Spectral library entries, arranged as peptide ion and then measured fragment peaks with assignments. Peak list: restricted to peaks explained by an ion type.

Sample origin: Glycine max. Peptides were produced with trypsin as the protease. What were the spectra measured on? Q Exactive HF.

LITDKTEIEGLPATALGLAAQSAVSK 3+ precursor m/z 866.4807
183.149; 71 (internal LP-CO)
187.144; 815 (internal IT-CO)
199.180; 367 (a2)
211.144; 113 (internal LP)
215.138; 324 (internal IT)
227.175; 199 (b2)
234.144; 362 (y2)
242.150; 97 (internal ALG)
252.134; 859 (internal PAT-H2O)
270.145; 334 (internal PAT)
333.214; 80 (y3)
341.181; 364 (internal PATA)
404.249; 116 (y4)
454.267; 224 (internal PATAL)
491.283; 349 (y5)
511.289; 80 (internal PATALG)
619.341; 234 (y6)
690.380; 455 (y7)
761.417; 560 (y8)
874.495; 249 (y9)
914.525; 99 (b8)
931.519; 999 (y10)
1044.594; 468 (y11)
1082.558; 107 (b10-H2O)
1083.556; 111 (b10-NH3)
1100.579; 341 (b10)
1115.627; 186 (y12)
1195.664; 107 (b11-H2O)
1213.661; 661 (b11)
1384.754; 192 (y15)
P(correct): 0.99

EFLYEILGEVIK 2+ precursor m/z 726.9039
102.056; 70 (a1)
120.081; 999 (imm. F)
129.102; 345 (y1-H2O)
130.087; 60 (y1-NH3)
136.075; 645 (imm. Y)
147.112; 162 (y1)
185.165; 44 (internal VI-CO)
213.158; 44 (internal VI)
249.123; 385 (a2)
259.107; 56 (b2-H2O)
277.118; 401 (b2)
286.139; 169 (internal GEV)
293.113; 89 (internal YE)
372.191; 50 (b3-H2O)
399.221; 74 (internal LGEV)
545.324; 62 (y5)
658.408; 163 (y6)
900.527; 75 (y8)
1063.589; 58 (y9)
P(correct): 0.99